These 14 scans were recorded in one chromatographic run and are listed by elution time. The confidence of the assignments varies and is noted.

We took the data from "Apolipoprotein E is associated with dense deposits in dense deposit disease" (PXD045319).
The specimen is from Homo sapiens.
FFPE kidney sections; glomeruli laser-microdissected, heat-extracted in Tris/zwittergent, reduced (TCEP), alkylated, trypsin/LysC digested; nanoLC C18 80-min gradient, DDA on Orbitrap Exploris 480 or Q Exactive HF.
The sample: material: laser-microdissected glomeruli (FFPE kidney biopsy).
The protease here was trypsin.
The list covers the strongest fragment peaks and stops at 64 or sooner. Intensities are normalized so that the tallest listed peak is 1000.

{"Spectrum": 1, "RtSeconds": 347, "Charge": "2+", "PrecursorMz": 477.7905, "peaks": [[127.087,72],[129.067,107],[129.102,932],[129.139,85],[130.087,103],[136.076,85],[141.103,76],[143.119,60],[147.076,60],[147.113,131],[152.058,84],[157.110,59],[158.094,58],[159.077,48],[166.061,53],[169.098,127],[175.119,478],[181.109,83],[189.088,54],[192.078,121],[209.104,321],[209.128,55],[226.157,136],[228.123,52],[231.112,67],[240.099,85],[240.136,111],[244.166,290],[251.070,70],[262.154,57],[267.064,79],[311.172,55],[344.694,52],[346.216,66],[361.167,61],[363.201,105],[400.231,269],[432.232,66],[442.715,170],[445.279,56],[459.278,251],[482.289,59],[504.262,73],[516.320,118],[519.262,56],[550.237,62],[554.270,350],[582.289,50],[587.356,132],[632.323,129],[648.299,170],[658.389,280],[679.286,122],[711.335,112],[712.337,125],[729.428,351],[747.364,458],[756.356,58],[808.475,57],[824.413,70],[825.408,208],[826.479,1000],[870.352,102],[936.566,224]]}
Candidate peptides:
  KPAAAAGAK[Acetyl]K (confidence 90%)
Calculated monoisotopic mass: 953.5658 Da | Bond coverage: 7 of 9 | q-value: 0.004 | Protein match: Histone H1.4 (H1-4, P10412) | Species: Homo sapiens | Order taken from the database: G7-K9
Ions assigned: 147.113 -> y1+, 445.279 -> y4+, 516.320 -> y5+, 587.356 -> y6+, 658.389 -> y7+, 729.428 -> y8+, 826.479 -> y9+, 226.157 -> b2+, 808.475 -> b9+, 129.102 -> y1-H2O+, 130.087 -> y1-NH3+, 209.128 -> b2-NH3+, 311.172 -> b8-NH3++, 240.136 -> internal PAA, 143.119 -> immonium K(ac)

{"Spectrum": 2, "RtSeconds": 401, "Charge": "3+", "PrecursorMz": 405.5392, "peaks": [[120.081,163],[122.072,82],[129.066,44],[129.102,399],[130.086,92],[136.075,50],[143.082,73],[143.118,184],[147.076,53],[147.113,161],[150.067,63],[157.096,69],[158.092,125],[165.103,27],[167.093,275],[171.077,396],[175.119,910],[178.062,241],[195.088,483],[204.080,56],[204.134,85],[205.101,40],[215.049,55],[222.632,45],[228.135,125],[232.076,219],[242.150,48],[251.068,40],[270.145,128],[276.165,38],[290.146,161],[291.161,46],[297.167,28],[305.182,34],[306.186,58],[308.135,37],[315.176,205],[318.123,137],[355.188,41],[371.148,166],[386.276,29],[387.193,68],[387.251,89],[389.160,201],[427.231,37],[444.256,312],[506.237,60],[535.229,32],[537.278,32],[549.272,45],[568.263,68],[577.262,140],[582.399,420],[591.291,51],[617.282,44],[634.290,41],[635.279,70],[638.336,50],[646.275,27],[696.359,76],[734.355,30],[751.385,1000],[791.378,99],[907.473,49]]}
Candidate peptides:
  GHP[Oxidation]GVP[Oxidation]GHP[Oxidation]GVR (confidence 75%)
  none of these (confidence 25%)
Ions assigned: 175.119 -> y1+, 444.256 -> y4+, 222.632 -> y4++, 291.161 -> y5++, 638.336 -> y6+, 751.385 -> y7+, 907.473 -> y9+, 195.088 -> b2+, 308.135 -> b3+, 634.290 -> b7+, 158.092 -> y1-NH3+, 427.231 -> y4-NH3+, 734.355 -> y7-NH3+, 167.093 -> a2+, 129.102 -> internal GV-CO, 143.082 -> internal P[Oxidation]G-CO, 157.096 -> internal GV, 171.077 -> internal P[Oxidation]G, 270.145 -> internal P[Oxidation]GV

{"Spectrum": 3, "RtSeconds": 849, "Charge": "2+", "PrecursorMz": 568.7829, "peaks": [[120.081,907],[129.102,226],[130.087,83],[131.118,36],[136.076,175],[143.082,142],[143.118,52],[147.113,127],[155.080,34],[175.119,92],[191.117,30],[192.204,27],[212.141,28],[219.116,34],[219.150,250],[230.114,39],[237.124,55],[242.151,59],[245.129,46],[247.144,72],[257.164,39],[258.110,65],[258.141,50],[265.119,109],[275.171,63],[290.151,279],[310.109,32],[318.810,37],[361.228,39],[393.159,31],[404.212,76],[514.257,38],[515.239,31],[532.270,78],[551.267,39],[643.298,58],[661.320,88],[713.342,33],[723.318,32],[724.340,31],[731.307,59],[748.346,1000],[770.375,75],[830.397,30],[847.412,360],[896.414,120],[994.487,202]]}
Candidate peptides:
  AAFVSEQQ[Deamidated]QK (confidence 95%)
Calculated monoisotopic mass: 1135.5510 Da | Bond coverage: 8 of 9 | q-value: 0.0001 | Protein match: Integrin alpha-3 (ITGA3, P26006) | Species: Homo sapiens | Order taken from the database: none
Ions assigned: 147.113 -> y1+, 275.171 -> y2+, 404.212 -> y3+, 532.270 -> y4+, 661.320 -> y5+, 748.346 -> y6+, 847.412 -> y7+, 994.487 -> y8+, 143.082 -> b2+, 290.151 -> b3+, 129.102 -> y1-H2O+, 130.087 -> y1-NH3+, 258.141 -> y2-NH3+, 515.239 -> y4-NH3+, 643.298 -> y5-H2O+, 731.307 -> y6-NH3+, 830.397 -> y7-NH3+, 219.150 -> internal FV-CO, 230.114 -> internal EQ-CO, 247.144 -> internal FV, 258.110 -> internal EQ, 120.081 -> immonium F

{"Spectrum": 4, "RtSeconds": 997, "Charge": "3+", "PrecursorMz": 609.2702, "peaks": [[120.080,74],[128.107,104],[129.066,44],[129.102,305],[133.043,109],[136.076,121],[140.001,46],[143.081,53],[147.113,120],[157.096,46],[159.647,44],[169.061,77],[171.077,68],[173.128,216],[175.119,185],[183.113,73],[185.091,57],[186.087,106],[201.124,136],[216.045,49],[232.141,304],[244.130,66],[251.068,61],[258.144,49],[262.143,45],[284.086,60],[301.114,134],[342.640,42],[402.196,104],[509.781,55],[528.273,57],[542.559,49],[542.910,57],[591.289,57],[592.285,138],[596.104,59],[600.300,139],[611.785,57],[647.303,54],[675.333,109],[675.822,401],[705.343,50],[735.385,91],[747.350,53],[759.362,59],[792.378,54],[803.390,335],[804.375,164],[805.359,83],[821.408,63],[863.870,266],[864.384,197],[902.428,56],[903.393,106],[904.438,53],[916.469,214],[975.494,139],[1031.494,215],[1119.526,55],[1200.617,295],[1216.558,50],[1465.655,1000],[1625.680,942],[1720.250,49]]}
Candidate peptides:
  VTC[Carbamidomethyl]DGAYRPVC[Carbamidomethyl]AQ[Deamidated]DGR (confidence 90%)
Calculated monoisotopic mass: 1824.7883 Da | Bond coverage: 10 of 15 | Protein match: Agrin (AGRN, O00468) | Species: Homo sapiens | Order taken from the database: Y7-R8, P9-V10, C11-D14
Ions assigned: 175.119 -> y1+, 232.141 -> y2+, 903.393 -> y8+, 611.785 -> y10++, 647.303 -> y11++, 675.822 -> y12++, 1465.655 -> y13+, 1625.680 -> y14+, 863.870 -> y15++, 201.124 -> b2+, 1119.526 -> b10+, 183.113 -> b2-H2O+, 173.128 -> a2+, 129.066 -> internal GA, 133.043 -> immonium C(cam), 136.076 -> immonium Y

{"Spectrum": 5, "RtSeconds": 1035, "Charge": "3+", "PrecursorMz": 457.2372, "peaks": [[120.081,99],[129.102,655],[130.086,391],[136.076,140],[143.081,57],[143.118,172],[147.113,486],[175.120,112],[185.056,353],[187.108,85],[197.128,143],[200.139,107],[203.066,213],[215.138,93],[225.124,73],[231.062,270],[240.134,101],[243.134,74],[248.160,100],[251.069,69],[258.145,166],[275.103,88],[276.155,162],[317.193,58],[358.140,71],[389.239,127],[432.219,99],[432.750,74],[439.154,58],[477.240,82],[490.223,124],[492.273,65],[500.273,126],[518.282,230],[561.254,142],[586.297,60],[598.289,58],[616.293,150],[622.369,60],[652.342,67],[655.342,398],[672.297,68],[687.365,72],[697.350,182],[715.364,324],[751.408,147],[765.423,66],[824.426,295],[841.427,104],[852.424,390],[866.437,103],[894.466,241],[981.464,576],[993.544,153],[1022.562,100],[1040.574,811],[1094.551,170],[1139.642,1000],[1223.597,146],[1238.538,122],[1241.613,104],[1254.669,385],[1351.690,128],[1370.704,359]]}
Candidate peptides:
  DDVGK[Methyl]SVHELEK (confidence 90%)
Calculated monoisotopic mass: 1368.6885 Da | Bond coverage: 9 of 11 | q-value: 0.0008 | Protein match: Myosin-9 (MYH9, P35579) | Species: Homo sapiens | Order taken from the database: G4-S6
Ions assigned: 147.113 -> y1+, 276.155 -> y2+, 389.239 -> y3+, 518.282 -> y4+, 655.342 -> y5+, 1040.574 -> y9+, 1139.642 -> y10+, 1254.669 -> y11+, 231.062 -> b2+, 616.293 -> b6+, 715.364 -> b7+, 852.424 -> b8+, 981.464 -> b9+, 1094.551 -> b10+, 1223.597 -> b11+, 129.102 -> y1-H2O+, 130.086 -> y1-NH3+, 258.145 -> y2-H2O+, 500.273 -> y4-H2O+, 1022.562 -> y9-H2O+, 598.289 -> b6-H2O+, 697.350 -> b7-H2O+, 203.066 -> a2+, 687.365 -> a7+, 824.426 -> a8+, 187.108 -> internal SV, 200.139 -> internal GK[Methyl], 215.138 -> internal EL-CO, 225.124 -> internal EL-H2O, 243.134 -> internal EL

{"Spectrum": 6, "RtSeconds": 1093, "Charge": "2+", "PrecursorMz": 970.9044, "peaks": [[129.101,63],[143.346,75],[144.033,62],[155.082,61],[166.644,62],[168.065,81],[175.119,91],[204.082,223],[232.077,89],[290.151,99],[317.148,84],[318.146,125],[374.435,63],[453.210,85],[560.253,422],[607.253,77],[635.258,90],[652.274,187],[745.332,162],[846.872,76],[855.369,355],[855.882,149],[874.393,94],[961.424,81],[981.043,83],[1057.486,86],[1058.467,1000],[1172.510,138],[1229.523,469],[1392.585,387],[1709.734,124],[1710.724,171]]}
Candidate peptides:
  C[Carbamidomethyl]APGYYGNPSQ[Deamidated]GQPC[Carbamidomethyl]QR (confidence 95%)
Calculated monoisotopic mass: 1939.7941 Da | Bond coverage: 10 of 16 | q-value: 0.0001 | Protein match: Basement membrane-specific heparan sulfate proteoglycan core protein (HSPG2, P98160) | Species: Homo sapiens | Order taken from the database: C1-A2, P3-Y5, G12-Q13, P14-Q16
Ions assigned: 175.119 -> y1+, 560.253 -> y4+, 745.332 -> y6+, 874.393 -> y7+, 961.424 -> y8+, 1058.467 -> y9+, 1172.510 -> y10+, 1229.523 -> y11+, 1392.585 -> y12+, 1709.734 -> y15+, 855.369 -> y15++, 232.077 -> b2+, 846.872 -> y15-NH3++, 204.082 -> a2+, 155.082 -> internal PG, 318.146 -> internal PGY, 652.274 -> internal PGYYGN, 1710.724 -> y15+ isotope

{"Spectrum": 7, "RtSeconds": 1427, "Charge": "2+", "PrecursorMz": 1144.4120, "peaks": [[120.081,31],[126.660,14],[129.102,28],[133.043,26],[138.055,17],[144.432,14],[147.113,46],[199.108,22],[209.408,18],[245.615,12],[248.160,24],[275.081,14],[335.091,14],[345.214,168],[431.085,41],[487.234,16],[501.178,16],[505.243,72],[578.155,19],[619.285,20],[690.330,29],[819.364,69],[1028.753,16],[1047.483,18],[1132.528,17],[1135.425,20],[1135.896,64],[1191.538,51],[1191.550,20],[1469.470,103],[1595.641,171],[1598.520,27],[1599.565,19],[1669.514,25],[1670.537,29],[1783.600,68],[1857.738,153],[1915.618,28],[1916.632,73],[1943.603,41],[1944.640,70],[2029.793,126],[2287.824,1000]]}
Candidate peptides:
  C[Pyro-carbamidomethyl]DGDFDC[Carbamidomethyl]EDRTDEANC[Carbamidomethyl]PTK (confidence 75%)
  none of these (confidence 25%)
Ions assigned: 147.113 -> y1+, 248.160 -> y2+, 345.214 -> y3+, 505.243 -> y4+, 619.285 -> y5+, 690.330 -> y6+, 819.364 -> y7+, 1191.538 -> y10+, 1595.641 -> y13+, 1857.738 -> y15+, 2029.793 -> y17+, 431.085 -> b4+, 578.155 -> b5+, 1469.470 -> b12+, 1598.520 -> b13+, 1669.514 -> b14+, 1783.600 -> b15+, 1943.603 -> b16+, 129.102 -> y1-H2O+, 487.234 -> y4-H2O+, 1915.618 -> a16+, 1135.425 -> precursor-H2O++, 1135.896 -> precursor-NH3++, 2287.824 -> precursor+, 199.108 -> internal PT, 275.081 -> internal NC[Carbamidomethyl], 120.081 -> immonium F, 133.043 -> immonium C(cam)

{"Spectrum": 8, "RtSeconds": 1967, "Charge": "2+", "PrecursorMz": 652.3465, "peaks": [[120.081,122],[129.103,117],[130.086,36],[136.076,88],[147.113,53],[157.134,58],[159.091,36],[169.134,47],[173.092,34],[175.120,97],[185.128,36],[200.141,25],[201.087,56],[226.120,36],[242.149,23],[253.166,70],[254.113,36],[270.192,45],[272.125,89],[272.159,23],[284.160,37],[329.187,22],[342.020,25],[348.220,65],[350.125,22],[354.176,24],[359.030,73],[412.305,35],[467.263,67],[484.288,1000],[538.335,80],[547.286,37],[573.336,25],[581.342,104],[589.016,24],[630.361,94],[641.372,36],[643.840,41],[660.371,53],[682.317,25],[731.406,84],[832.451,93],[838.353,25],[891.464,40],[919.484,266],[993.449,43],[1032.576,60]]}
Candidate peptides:
  EAALSTALSEK[Formyl]R (confidence 85%)
  none of these (confidence 15%)
Calculated monoisotopic mass: 1302.6779 Da | Bond coverage: 8 of 11 | Protein match: Prelamin-A/C (LMNA, P02545) | Species: Homo sapiens | Order taken from the database: E1-A2, S9-K11
Ions assigned: 175.120 -> y1+, 547.286 -> y4+, 660.371 -> y5+, 731.406 -> y6+, 832.451 -> y7+, 919.484 -> y8+, 1032.576 -> y9+, 201.087 -> b2+, 272.125 -> b3+, 254.113 -> b3-H2O+, 173.092 -> a2+, 643.840 -> precursor-NH3++

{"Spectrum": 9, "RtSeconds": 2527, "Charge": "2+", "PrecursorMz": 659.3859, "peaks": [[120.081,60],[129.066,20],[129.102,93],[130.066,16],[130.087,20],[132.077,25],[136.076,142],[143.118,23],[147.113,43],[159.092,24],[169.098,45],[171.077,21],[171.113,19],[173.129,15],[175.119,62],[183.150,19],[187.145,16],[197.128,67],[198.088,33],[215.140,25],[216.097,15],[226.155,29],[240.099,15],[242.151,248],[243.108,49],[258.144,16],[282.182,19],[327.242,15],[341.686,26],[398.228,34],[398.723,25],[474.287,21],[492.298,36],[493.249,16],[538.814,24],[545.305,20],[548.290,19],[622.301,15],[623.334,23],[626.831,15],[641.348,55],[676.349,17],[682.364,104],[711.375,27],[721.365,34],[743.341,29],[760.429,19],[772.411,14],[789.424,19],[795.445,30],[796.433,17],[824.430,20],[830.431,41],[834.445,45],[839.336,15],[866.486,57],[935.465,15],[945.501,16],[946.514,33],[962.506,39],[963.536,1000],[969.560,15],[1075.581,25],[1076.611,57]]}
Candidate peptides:
  GALLPAIHEQLR (confidence 99%)
Calculated monoisotopic mass: 1316.7565 Da | Bond coverage: 8 of 11 | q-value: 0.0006 | Protein match: Laminin subunit alpha-5 (LAMA5, O15230) | Species: Homo sapiens | Cleavage: one end was not made by the enzyme | Order taken from the database: G1-A2, E9-L11
Ions assigned: 175.119 -> y1+, 545.305 -> y4+, 682.364 -> y5+, 795.445 -> y6+, 398.228 -> y6++, 866.486 -> y7+, 963.536 -> y8+, 1076.611 -> y9+, 538.814 -> y9++, 129.066 -> b2+, 242.151 -> b3+, 946.514 -> y8-NH3+, 169.098 -> internal PA, 282.182 -> internal LPA

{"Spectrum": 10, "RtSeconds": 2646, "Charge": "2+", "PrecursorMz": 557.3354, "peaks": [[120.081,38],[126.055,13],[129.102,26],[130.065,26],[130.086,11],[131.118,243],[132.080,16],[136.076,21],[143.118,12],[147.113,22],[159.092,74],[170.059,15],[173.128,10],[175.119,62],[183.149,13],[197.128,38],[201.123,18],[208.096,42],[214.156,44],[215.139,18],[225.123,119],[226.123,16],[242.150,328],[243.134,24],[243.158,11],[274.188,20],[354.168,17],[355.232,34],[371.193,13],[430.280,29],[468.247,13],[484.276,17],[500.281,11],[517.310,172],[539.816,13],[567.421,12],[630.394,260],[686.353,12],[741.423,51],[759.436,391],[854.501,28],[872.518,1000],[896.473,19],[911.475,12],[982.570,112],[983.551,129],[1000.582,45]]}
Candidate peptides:
  LQLELSK[Formyl]VR (confidence 90%)
Calculated monoisotopic mass: 1112.6554 Da | Bond coverage: 8 of 8 | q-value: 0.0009 | Protein match: Prelamin-A/C (LMNA, P02545) | Species: Homo sapiens | Order taken from the database: none
Ions assigned: 175.119 -> y1+, 274.188 -> y2+, 430.280 -> y3+, 517.310 -> y4+, 630.394 -> y5+, 759.436 -> y6+, 872.518 -> y7+, 1000.582 -> y8+, 242.150 -> b2+, 355.232 -> b3+, 484.276 -> b4+, 500.281 -> y4-NH3+, 741.423 -> y6-H2O+, 982.570 -> y8-H2O+, 983.551 -> y8-NH3+, 225.123 -> b2-NH3+, 214.156 -> a2+, 173.128 -> internal LS-CO, 201.123 -> internal LS, 215.139 -> internal LE-CO, 243.134 -> internal LE, 371.193 -> internal QLE

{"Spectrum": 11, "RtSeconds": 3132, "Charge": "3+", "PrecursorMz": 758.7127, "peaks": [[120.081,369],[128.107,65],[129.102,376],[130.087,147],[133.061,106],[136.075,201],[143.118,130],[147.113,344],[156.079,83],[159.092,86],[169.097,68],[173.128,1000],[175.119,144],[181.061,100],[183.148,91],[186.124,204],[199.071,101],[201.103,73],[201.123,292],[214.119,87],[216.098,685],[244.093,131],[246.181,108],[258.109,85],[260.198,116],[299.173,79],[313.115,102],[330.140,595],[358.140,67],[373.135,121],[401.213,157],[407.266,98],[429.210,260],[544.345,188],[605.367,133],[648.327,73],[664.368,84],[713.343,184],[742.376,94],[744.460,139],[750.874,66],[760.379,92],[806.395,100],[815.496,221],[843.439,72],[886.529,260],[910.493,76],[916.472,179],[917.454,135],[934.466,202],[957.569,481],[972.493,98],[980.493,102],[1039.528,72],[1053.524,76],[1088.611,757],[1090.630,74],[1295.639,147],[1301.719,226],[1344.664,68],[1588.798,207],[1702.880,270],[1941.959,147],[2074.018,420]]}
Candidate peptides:
  SLDQEIARPLENEN[Deamidated]QEFLK (confidence 20%)
  SLDQEIARPLEN[Deamidated]ENQEFLK (confidence 15%)
  none of these (confidence 65%)
Ions assigned under the best match: 147.113 -> y1+, 260.198 -> y2+, 407.266 -> y3+, 664.368 -> y5+, 1588.798 -> y13+, 2074.018 -> y17+, 201.123 -> b2+, 129.102 -> y1-H2O+, 130.087 -> y1-NH3+, 750.874 -> y12-NH3++, 1941.959 -> y16-NH3+, 173.128 -> a2+, 373.135 -> internal DQE, 120.081 -> immonium F

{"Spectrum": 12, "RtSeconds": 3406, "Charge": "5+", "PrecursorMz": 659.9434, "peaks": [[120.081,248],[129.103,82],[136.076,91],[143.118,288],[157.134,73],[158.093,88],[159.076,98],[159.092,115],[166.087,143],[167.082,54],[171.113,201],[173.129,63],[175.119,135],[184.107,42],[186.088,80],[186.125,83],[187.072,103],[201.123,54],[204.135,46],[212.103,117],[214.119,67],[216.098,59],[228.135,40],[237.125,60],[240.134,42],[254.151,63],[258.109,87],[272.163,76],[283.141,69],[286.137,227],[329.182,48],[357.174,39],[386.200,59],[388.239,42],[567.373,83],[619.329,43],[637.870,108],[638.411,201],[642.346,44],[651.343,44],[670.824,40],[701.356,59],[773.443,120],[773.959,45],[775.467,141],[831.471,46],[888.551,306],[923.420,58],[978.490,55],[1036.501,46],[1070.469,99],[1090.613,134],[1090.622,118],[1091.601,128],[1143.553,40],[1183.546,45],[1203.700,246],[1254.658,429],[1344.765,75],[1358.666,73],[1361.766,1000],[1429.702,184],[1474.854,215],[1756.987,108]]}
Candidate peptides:
  VADALTNAVAHVDDM[Oxidation]PNALSALSDLHAHK[Methyl]LR (confidence 75%)
  VADALTNAVAHVDDMP[Oxidation]NALSALSDLHAHK[Methyl]LR (confidence 10%)
  none of these (confidence 15%)
Protein match: Hemoglobin subunit alpha (HBA1, P69905) | Species: Homo sapiens
Ions assigned under the best match: 175.119 -> y1+, 567.373 -> y4+, 638.411 -> y5+, 775.467 -> y6+, 388.239 -> y6++, 888.551 -> y7+, 1090.613 -> y9+, 1203.700 -> y10+, 637.870 -> y11++, 1361.766 -> y12+, 1474.854 -> y13+, 773.443 -> y14++, 1756.987 -> y16+, 171.113 -> b2+, 286.137 -> b3+, 357.174 -> b4+, 158.093 -> y1-NH3+, 143.118 -> a2+, 329.182 -> a4+, 159.076 -> internal SA, 173.129 -> internal LS-CO, 184.107 -> internal PN-CO, 186.088 -> internal NA, 187.072 -> internal AD, 201.123 -> internal LS, 212.103 -> internal PN, 216.098 -> internal TN, 254.151 -> internal ALS-H2O, 258.109 -> internal ADA, 272.163 -> internal ALS, 283.141 -> internal PNA

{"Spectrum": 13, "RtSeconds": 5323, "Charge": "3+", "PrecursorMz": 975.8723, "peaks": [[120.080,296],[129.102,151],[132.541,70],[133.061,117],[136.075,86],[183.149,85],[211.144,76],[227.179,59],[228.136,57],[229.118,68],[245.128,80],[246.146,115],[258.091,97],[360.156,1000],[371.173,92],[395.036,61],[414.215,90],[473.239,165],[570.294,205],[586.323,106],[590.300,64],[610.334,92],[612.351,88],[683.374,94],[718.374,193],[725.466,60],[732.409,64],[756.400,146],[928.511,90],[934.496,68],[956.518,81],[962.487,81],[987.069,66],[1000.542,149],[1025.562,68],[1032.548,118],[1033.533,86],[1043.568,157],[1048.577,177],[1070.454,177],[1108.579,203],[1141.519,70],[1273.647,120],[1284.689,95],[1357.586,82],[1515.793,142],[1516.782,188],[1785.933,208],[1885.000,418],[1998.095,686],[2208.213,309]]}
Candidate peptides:
  YLHTLQSLSTEKPSTVVLPLPFDLLN (confidence 90%)
Calculated monoisotopic mass: 2924.5899 Da | Bond coverage: 11 of 25 | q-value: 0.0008 | Protein match: Podocin (NPHS2, Q9NP85) | Species: Homo sapiens | Cleavage: one end was not made by the enzyme | Order taken from the database: Y1-H3, T4-Q6, S7-L8, T10-E11, K12-V16, P19-L20, P21-L24
Ions assigned: 133.061 -> y1+, 246.146 -> y2+, 718.374 -> y6+, 928.511 -> y8+, 414.215 -> b3+, 756.400 -> b6+, 956.518 -> b8+, 1043.568 -> b9+, 1273.647 -> b11+, 1785.933 -> b16+, 1885.000 -> b17+, 1998.095 -> b18+, 2208.213 -> b20+, 229.118 -> y2-NH3+, 610.334 -> b5-H2O+, 1025.562 -> b9-H2O+, 934.496 -> b17-NH3++, 183.149 -> internal LP-CO, 211.144 -> internal LP, 245.128 -> internal PF, 360.156 -> internal PFD, 473.239 -> internal LPFD, 570.294 -> internal PLPFD, 586.323 -> internal PFDLL, 683.374 -> internal PLPFDL, 120.080 -> immonium F, 136.075 -> immonium Y

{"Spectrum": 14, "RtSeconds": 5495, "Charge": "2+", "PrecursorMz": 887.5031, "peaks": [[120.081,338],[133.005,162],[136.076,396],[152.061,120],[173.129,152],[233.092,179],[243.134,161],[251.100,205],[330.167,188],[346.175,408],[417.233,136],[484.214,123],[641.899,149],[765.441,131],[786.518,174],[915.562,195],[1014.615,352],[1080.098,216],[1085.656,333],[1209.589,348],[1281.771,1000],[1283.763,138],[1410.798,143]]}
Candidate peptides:
  YSLEPVAVELK[Formyl]SLLGK (confidence 30%)
  YSLEPVAVELKSLLGK[Formyl] (confidence 10%)
  none of these (confidence 60%)
Ions assigned under the best match: 786.518 -> y7+, 915.562 -> y8+, 1014.615 -> y9+, 1085.656 -> y10+, 1281.771 -> y12+, 1410.798 -> y13+, 251.100 -> b2+, 233.092 -> b2-H2O+, 346.175 -> b3-H2O+, 243.134 -> internal LE, 330.167 -> internal SLE, 136.076 -> immonium Y